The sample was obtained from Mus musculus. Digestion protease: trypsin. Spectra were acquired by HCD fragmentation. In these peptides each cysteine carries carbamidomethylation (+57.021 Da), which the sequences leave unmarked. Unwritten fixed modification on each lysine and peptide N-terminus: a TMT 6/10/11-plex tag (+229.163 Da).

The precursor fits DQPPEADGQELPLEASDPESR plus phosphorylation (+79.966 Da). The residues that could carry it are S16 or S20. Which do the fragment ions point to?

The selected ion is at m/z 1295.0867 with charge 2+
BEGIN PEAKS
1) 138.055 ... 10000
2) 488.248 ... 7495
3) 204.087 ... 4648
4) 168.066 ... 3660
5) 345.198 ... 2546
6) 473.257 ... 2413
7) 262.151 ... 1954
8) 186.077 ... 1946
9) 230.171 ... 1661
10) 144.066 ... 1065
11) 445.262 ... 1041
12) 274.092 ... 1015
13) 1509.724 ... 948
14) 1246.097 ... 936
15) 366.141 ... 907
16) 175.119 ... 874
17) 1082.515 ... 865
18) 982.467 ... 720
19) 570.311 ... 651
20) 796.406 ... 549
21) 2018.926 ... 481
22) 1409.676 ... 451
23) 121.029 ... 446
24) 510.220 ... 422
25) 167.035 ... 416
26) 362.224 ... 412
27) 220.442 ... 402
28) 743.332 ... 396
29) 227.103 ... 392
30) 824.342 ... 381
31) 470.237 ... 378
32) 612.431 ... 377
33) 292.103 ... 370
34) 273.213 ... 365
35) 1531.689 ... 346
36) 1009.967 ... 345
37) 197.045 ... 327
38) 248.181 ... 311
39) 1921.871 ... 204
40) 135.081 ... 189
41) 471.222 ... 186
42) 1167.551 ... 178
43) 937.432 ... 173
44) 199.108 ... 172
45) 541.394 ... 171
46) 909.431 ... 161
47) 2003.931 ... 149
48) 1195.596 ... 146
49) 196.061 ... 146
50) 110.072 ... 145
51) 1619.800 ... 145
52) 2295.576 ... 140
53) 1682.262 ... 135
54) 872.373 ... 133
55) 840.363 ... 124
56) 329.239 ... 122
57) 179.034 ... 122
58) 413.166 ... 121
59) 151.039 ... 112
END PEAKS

The modification must be on S16, not on S20, to fit y2 at 262.151 and y4 at 488.248. Assigned site S16: DQPPEADGQELPLEAS(ph)DPESR.

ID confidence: high
Ion assignments:
y1 +R: 175.119
y2 +S: 262.151
y4 +PE: 488.248
b1 +D: 345.198
b2 +Q: 473.257
b3 +P: 570.311
b5 +PE: 796.406
b7 +AD: 982.467
b9 +GQ: 1167.551
b11 +EL: 1409.676
y4-H2O: 470.237
y4-NH3: 471.222
y7-H3PO4: 743.332
y8-H3PO4: 872.373
y10-H3PO4: 1082.515
y11-H3PO4: 1195.596
y14-H3PO4: 1509.724
y18-H3PO4: 1921.871
y19-H3PO4: 2018.926
y19-H3PO4++: 1009.967
b17-H3PO4: 2003.931
a2: 445.262
p-H3PO4++: 1246.097
internal PE-CO: 199.108
internal PE: 227.103
internal PEAD: 413.166
internal PPEAD: 510.220
cleaved tag: 230.171